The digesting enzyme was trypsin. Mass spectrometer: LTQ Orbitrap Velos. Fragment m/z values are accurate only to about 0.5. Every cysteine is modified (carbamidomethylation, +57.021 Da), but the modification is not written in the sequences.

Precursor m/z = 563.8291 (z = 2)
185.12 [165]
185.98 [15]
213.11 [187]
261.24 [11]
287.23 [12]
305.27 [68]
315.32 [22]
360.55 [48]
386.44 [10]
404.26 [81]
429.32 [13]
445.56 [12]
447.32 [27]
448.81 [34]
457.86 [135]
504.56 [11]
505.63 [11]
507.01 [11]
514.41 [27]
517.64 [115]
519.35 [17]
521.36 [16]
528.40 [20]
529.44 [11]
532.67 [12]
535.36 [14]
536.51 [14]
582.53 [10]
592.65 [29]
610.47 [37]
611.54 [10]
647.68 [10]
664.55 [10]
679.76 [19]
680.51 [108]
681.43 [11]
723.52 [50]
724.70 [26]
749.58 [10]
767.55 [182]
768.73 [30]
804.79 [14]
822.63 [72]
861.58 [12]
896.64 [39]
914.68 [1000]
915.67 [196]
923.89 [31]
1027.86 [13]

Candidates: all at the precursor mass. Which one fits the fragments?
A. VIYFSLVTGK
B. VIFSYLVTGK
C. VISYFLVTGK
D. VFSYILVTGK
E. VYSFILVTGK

Select B (VIFSYLVTGK). Ion matches (b and y): 12 for A, 16 for B, 13 for C, 10 for D and 10 for E.

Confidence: very high, 99%
Marked peaks: a2 185.12; b2 213.11; y3 305.27; b3 360.55; y4 404.26; b4 447.32; y8-H2O++ 448.81; y8++ 457.86; y9++ 514.41; y5 517.64; b5 610.47; b5 isotope 611.54; y6 680.51; y6 isotope 681.43; b6 723.52; b6 isotope 724.70; y7 767.55; y7 isotope 768.73; b7 822.63; y8-H2O 896.64; y8 914.68; y8 isotope 915.67